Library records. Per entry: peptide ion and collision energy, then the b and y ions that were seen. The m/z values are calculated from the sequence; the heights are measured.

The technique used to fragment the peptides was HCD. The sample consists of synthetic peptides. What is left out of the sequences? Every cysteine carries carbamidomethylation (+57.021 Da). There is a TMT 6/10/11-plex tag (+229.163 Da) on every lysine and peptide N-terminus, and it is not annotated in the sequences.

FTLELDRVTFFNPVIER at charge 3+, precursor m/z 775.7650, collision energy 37
175.12;100 = y1
304.16;9 = y2
307.19;3 = y5++
377.24;23 = b1
417.25;10 = y3
478.29;20 = b2
516.31;4 = y4
552.82;34 = b7++
591.37;21 = b3
602.35;4 = b8++
613.37;38 = y5
652.87;9 = b9++
689.39;78 = y11++
720.41;56 = b4
726.41;24 = b10++
727.41;27 = y6
746.90;2 = y12++
799.94;33 = b11++
803.44;25 = y13++
833.50;15 = b5
856.96;91 = b12++
867.96;4 = y14++
874.48;22 = y7
905.49;17 = b13++
924.50;8 = y15++
948.52;31 = b6
955.02;21 = b14++
975.03;14 = y16++
1011.57;6 = b15++
1021.55;20 = y8
1076.09;13 = b16++
1122.59;20 = y9
1221.66;16 = y10

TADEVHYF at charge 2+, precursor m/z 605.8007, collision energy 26
329.15;8 = y2
441.73;100 = b6++
466.21;9 = y3
517.28;6 = b3
523.26;32 = b7++
565.28;3 = y4
646.32;16 = b4
694.32;1 = y5
745.39;47 = b5
882.45;9 = b6

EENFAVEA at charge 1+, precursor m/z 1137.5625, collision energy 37
359.21;52 = b1
488.26;58 = b2
602.30;100 = b3
749.37;76 = b4
820.40;69 = b5
919.47;13 = b6
1048.51;5 = b7

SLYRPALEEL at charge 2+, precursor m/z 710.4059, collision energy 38
132.10;24 = y1
261.14;9 = y2
317.20;48 = b1
390.19;6 = y3
423.76;5 = b5++
430.29;55 = b2
459.27;19 = b6++
503.27;3 = y4
515.82;21 = b7++
580.34;100 = b8++
593.35;40 = b3
644.86;83 = b9++
671.36;28 = y6
749.45;16 = b4
827.46;7 = y7
917.54;3 = b6
990.53;18 = y8
1030.62;5 = b7
1103.61;21 = y9
1159.67;6 = b8
1288.71;2 = b9

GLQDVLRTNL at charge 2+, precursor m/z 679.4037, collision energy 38
246.14;4 = y2
287.19;15 = b1
347.19;3 = y3
400.28;16 = b2
503.29;5 = y4
506.31;22 = b7++
528.33;12 = b3
556.83;5 = b8++
613.86;16 = b9++
616.38;7 = y5
643.36;100 = b4
715.45;57 = y6
742.43;38 = b5
830.47;7 = y7
855.51;16 = b6
958.53;10 = y8
1071.62;5 = y9

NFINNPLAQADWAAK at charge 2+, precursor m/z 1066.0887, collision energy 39
344.21;88 = b1
376.28;71 = y1
447.31;58 = y2
491.28;100 = b2
518.35;41 = y3
604.37;51 = b3
704.43;72 = y4
718.41;53 = b4
819.46;21 = y5
832.45;76 = b5
890.49;23 = y6
929.50;10 = b6
1018.55;14 = y7
1042.59;18 = b7
1089.59;18 = y8
1113.63;12 = b8
1202.67;3 = y9
1241.68;5 = b9
1299.73;23 = y10
1413.77;3 = y11
1427.75;5 = b11
1527.81;2 = y12

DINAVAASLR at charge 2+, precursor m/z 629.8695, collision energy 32
175.12;100 = y1
288.20;10 = y2
345.20;93 = b1
375.24;8 = y3
446.27;8 = y4
458.28;31 = b2
517.31;20 = y5
572.32;38 = b3
616.38;21 = y6
643.36;80 = b4
687.41;23 = y7
742.43;72 = b5
801.46;58 = y8
813.47;68 = b6
884.50;53 = b7
914.54;89 = y9
971.54;44 = b8
1084.62;16 = b9

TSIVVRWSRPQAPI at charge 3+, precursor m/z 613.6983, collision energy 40
132.10;3 = y1
229.15;100 = y2
300.19;13 = y3
331.22;7 = b1
418.25;18 = b2
443.29;20 = b6++
525.30;9 = y5
531.33;42 = b3
536.33;3 = b7++
555.81;3 = y9++
579.85;4 = b8++
605.35;4 = y10++
630.40;36 = b4
657.90;3 = b9++
681.40;4 = y6
706.42;14 = b10++
711.42;5 = y12++
729.47;8 = b5
754.94;11 = y13++
768.44;16 = y7
805.97;8 = b12++
954.52;20 = y8
1071.65;5 = b7

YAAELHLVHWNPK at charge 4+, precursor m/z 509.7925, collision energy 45
237.17;11 = y2++
376.28;66 = y1
393.23;23 = b1
457.75;62 = b6++
464.27;34 = b2
473.33;94 = y2
514.29;15 = b7++
535.31;38 = b3
563.83;2 = b8++
587.37;9 = y3
664.35;96 = b4
773.45;4 = y4
777.43;100 = b5
914.49;16 = b6
1027.58;6 = b7
1126.65;2 = b8

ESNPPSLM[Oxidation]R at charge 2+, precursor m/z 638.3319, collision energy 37
175.12;25 = y1
359.21;25 = b1
446.24;17 = b2
560.29;100 = b3
657.34;17 = b4
716.38;8 = y6
841.43;25 = b6
954.51;17 = b7

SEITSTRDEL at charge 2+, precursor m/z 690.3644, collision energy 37
132.10;9 = y1
317.20;32 = b1
446.24;77 = b2
502.78;39 = b7++
532.27;7 = y4
559.33;59 = b3
560.30;100 = b8++
624.82;77 = b9++
633.32;25 = y5
660.38;64 = b4
720.35;11 = y6
747.41;34 = b5
821.40;30 = y7
848.46;18 = b6
934.48;30 = y8
1063.53;20 = y9

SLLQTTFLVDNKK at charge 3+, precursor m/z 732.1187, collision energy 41
317.20;82 = b1
367.27;6 = y2++
376.28;43 = y1
424.29;85 = y3++
430.29;100 = b2
481.81;13 = y4++
531.34;14 = y5++
543.37;91 = b3
587.88;11 = y6++
661.42;10 = y7++
671.43;64 = b4
711.94;9 = y8++
733.53;9 = y2
762.46;8 = y9++
772.48;27 = b5
826.49;7 = y10++
847.58;32 = y3
873.52;29 = b6
883.03;5 = y11++
910.04;3 = b12++
939.58;1 = y12++
962.60;32 = y4
1020.59;32 = b7
1061.67;22 = y5
1133.68;12 = b8
1174.76;12 = y6
1232.75;5 = b9
1321.82;8 = y7
1347.77;9 = b10
1422.87;5 = y8
1523.92;5 = y9
1651.98;2 = y10

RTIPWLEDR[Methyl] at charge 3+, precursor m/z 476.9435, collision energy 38
189.13;100 = y1
193.64;16 = b1++
244.16;39 = b2++
300.71;10 = b3++
304.16;54 = y2
349.23;25 = b4++
386.27;7 = b1
415.21;13 = y6++
433.20;42 = y3
442.27;22 = b5++
487.32;11 = b2
498.81;14 = b6++
546.29;71 = y4
563.33;14 = b7++
600.40;9 = b3
620.85;13 = b8++
697.46;2 = b4
732.37;35 = y5
829.42;31 = y6
883.54;8 = b5
942.50;4 = y7
996.62;1 = b6
1043.55;2 = y8

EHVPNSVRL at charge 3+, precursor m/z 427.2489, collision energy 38
248.64;15 = b2++
288.20;3 = y2
343.20;9 = y6++
359.21;68 = b1
387.27;3 = y3
474.30;15 = y4
496.27;100 = b2
588.35;31 = y5
595.34;8 = b3
685.40;37 = y6